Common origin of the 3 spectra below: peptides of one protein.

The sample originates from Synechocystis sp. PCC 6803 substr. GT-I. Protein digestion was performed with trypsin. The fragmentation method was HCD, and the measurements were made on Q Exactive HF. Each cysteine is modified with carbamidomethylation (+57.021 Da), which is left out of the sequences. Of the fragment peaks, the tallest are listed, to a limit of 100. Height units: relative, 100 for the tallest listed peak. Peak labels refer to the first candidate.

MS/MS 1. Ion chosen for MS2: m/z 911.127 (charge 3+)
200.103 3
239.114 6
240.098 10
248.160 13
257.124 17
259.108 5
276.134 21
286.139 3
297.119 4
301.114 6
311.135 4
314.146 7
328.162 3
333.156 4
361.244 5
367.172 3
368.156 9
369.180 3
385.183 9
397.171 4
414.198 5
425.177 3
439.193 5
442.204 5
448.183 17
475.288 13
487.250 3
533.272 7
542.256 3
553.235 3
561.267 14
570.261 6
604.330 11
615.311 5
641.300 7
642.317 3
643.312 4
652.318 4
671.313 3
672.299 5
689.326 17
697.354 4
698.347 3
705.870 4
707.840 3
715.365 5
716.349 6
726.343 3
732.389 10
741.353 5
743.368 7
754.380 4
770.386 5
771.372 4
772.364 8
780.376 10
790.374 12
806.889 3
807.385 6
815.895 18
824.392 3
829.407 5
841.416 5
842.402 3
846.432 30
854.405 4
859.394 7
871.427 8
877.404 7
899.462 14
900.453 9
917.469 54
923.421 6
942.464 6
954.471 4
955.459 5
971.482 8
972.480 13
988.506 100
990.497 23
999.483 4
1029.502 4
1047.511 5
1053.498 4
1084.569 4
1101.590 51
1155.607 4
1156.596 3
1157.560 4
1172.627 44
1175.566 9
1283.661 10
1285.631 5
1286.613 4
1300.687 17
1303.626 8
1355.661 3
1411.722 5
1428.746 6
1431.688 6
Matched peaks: 200.103 is internal QA | 248.160 is y2 | 257.124 is internal QQ | 259.108 is b2-NH3 | 276.134 is b2 | 286.139 is internal GDI | 301.114 is internal QGD | 314.146 is internal GQQ | 328.162 is internal QQA | 333.156 is b3 | 361.244 is y3 | 385.183 is internal QQQ | 414.198 is internal QGDI | 442.204 is internal GQQQ | 448.183 is b4 | 475.288 is y4 | 533.272 is a5 | 561.267 is b5 | 604.330 is y5 | 671.313 is b6-H2O | 672.299 is b6-NH3 | 689.326 is b6 | 705.870 is y13-H2O 2+ | 715.365 is y6-NH3 | 732.389 is y6 | 770.386 is y14-NH3 2+ | 772.364 is b7-H2O | 790.374 is b7 | 829.407 is y7-NH3 | 846.432 is y7 | 859.394 is b8-H2O | 877.404 is b8 | 899.462 is y8-H2O | 917.469 is y8 | 971.482 is y9-NH3 | 972.480 is b9-H2O | 988.506 is y9 | 990.497 is b9 | 1029.502 is b10-H2O | 1047.511 is b10 | 1084.569 is y10-NH3 | 1101.590 is y10 | 1155.607 is y11-NH3 | 1157.560 is b11-H2O | 1172.627 is y11 | 1175.566 is b11 | 1283.661 is y12-NH3 | 1286.613 is b12-NH3 | 1300.687 is y12 | 1303.626 is b12 | 1411.722 is y13-NH3 | 1428.746 is y13 | 1431.688 is b13
Possible peptides:
  FQGDIQTSLGQQQQAIAANQENLTK 99%

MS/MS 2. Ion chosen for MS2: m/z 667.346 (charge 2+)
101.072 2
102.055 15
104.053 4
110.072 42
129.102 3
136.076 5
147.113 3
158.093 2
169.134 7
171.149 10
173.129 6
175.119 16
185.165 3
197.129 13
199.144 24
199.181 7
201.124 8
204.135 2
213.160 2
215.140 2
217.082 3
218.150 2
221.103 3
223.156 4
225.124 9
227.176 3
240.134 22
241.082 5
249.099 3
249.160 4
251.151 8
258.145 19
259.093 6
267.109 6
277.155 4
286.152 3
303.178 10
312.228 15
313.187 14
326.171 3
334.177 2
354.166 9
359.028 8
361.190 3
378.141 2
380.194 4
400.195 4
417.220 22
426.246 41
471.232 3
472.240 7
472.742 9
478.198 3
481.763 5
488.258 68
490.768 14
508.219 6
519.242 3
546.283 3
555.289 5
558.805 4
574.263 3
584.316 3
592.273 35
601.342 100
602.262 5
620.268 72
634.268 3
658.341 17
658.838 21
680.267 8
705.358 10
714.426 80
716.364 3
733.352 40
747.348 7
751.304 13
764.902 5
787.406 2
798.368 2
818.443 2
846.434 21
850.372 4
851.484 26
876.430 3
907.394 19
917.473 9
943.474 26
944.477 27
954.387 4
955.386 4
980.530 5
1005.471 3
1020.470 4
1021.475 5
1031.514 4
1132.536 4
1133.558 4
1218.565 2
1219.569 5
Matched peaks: 101.072 is immonium Q | 102.055 is immonium E | 110.072 is immonium H | 158.093 is y1-NH3 | 175.119 is y1 | 197.129 is a2 | 199.181 is internal LL-CO | 223.156 is internal HL-CO | 225.124 is b2 | 227.176 is internal LL | 241.082 is internal EE-H2O | 249.099 is internal EH-H2O | 251.151 is internal HL | 259.093 is internal EE | 267.109 is internal EH | 286.152 is y2-NH3 | 303.178 is y2 | 326.171 is a3 | 354.166 is b3 | 380.194 is internal EHL | 400.195 is y3-NH3 | 417.220 is y3 | 426.246 is y7 2+ | 471.232 is y4-NH3 | 481.763 is y8-H2O 2+ | 488.258 is y4 | 490.768 is y8 2+ | 546.283 is y9-H2O 2+ | 555.289 is y9 2+ | 584.316 is y5-NH3 | 592.273 is a5 | 601.342 is y5 | 602.262 is b5-H2O | 620.268 is b5 | 658.341 is prec-H2O 2+ | 658.838 is prec-NH3 2+ | 705.358 is a6 | 714.426 is y6 | 733.352 is b6 | 818.443 is a7 | 846.434 is b7 | 851.484 is y7 | 917.473 is b8 | 980.530 is y8 | 1031.514 is b9
Possible peptides:
  (pyro)-QLEEHLLANQR 99%
Further peaks fit a co-eluting peptide: ISGMPVLDDQEK, 2+, precursor 666.33. Ions: 147.113 is y1 | 201.124 is b2 | 258.145 is b3 | 519.242 is y4 | 634.268 is y5 | 747.348 is y6 | 943.474 is y8 | 1218.565 is y11

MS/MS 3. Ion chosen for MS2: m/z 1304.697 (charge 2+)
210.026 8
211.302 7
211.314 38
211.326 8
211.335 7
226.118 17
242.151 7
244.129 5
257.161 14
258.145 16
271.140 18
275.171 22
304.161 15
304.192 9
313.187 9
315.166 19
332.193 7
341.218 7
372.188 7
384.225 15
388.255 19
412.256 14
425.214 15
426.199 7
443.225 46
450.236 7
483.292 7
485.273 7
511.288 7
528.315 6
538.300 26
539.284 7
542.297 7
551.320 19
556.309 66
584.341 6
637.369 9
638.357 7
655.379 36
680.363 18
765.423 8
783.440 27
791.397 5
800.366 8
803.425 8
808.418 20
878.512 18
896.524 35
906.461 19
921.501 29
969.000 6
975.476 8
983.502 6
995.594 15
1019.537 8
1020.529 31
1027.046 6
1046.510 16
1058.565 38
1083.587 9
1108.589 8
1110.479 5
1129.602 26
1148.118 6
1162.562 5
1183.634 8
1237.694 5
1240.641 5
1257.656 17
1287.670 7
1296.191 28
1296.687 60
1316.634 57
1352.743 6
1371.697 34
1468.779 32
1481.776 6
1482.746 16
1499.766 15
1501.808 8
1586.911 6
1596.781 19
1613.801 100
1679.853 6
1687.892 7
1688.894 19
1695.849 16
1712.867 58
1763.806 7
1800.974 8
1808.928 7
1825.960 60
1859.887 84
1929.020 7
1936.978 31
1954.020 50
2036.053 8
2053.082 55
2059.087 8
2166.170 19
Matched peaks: 226.118 is b3-H2O | 242.151 is internal QI | 244.129 is b3 | 257.161 is y2-H2O | 258.145 is y2-NH3 | 271.140 is internal AAQ | 275.171 is y2 | 313.187 is internal AQI | 315.166 is b4 | 341.218 is internal QIV | 372.188 is internal TAAQ | 384.225 is internal AAQI | 388.255 is y3 | 412.256 is internal AQIV | 425.214 is b5-H2O | 426.199 is b5-NH3 | 443.225 is b5 | 528.315 is a6 | 538.300 is b6-H2O | 539.284 is b6-NH3 | 551.320 is y4 | 556.309 is b6 | 637.369 is b7-H2O | 638.357 is b7-NH3 | 655.379 is b7 | 680.363 is y5 | 765.423 is b8-H2O | 783.440 is b8 | 791.397 is y6-NH3 | 808.418 is y6 | 878.512 is b9-H2O | 896.524 is b9 | 921.501 is y7 | 969.000 is y16-NH3 2+ | 995.594 is b10 | 1020.529 is b19-H2O 2+ | 1027.046 is y17 2+ | 1058.565 is y8 | 1083.587 is y18 2+ | 1129.602 is y9 | 1237.694 is b12 | 1240.641 is y10-NH3 | 1257.656 is y10 | 1296.191 is prec-NH3 2+ | 1296.687 is prec-NH3 2+ M+1 | 1371.697 is y11 | 1482.746 is y12-NH3 | 1499.766 is y12 | 1596.781 is y13-NH3 | 1613.801 is y13 | 1687.892 is b16 | 1695.849 is y14-NH3 | 1712.867 is y14 | 1800.974 is b17 | 1808.928 is y15-NH3 | 1825.960 is y15 | 1929.020 is b18 | 1936.978 is y16-NH3 | 1954.020 is y16 | 2036.053 is y17-NH3 | 2053.082 is y17 | 2166.170 is y18
Possible peptides:
  ATAAQIVQLVNQNQAHLQEYLQK 99%

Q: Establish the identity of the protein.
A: Slr0151 protein (slr0151, P74450).

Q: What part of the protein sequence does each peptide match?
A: QLEEHLLANQR (70-80), ATAAQIVQLVNQNQAHLQEYLQK (81-103), FQGDIQTSLGQQQQAIAANQENLTK (104-128).

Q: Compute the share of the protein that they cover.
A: Of 320 residues, they cover 59 (18%).